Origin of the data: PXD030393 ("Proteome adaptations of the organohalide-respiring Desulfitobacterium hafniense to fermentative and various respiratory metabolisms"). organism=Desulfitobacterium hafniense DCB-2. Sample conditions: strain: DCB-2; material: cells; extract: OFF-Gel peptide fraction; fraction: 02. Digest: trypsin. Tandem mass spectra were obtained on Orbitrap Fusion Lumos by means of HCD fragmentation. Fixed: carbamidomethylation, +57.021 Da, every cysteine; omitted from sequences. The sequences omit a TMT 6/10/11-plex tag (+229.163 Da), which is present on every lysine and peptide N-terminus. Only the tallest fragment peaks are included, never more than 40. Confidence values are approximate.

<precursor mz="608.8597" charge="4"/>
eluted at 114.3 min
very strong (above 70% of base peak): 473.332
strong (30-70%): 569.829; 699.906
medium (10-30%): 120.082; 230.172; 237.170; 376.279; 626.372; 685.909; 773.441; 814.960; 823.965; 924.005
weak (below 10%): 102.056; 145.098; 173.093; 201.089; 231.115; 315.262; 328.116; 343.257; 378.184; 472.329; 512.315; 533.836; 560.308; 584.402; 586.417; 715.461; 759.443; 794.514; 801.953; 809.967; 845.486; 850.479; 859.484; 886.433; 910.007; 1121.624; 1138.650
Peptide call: IGALARPDDIFFTAELPK (0.99)
Mods: only the fixed ones; Monoisotopic mass: 2431.3881 Da; Explained intensity: 88%; Protein match: Acetyl-coenzyme A synthetase (acsA, B8FTY5); Residues: 585-602; Organism: Desulfitobacterium hafniense; Observed mass: 2431.410 Da; Residues whose order the peaks leave open: G2-L4, A5-D8
Peak annotations: 102.056 Imm-E; 120.082 Imm-F; 145.098 internal TA-CO; 173.093 internal TA; 201.089 internal AE; 230.172 tag ion; 237.170 y2++; 315.262 a1; 328.116 internal PDD; 343.257 b1; 376.279 y1; 473.332 y2; 512.315 b8++; 569.829 b9++; 584.402 b4; 586.417 y3; 626.372 b10++; 699.906 b11++; 715.461 y4; 773.441 b12++; 794.514 b6-NH3; 814.960 b13-H2O++; 823.965 b13++; 850.479 b14-H2O++; 859.484 b14++; 924.005 b15++; 1121.624 b9-NH3; 1138.650 b9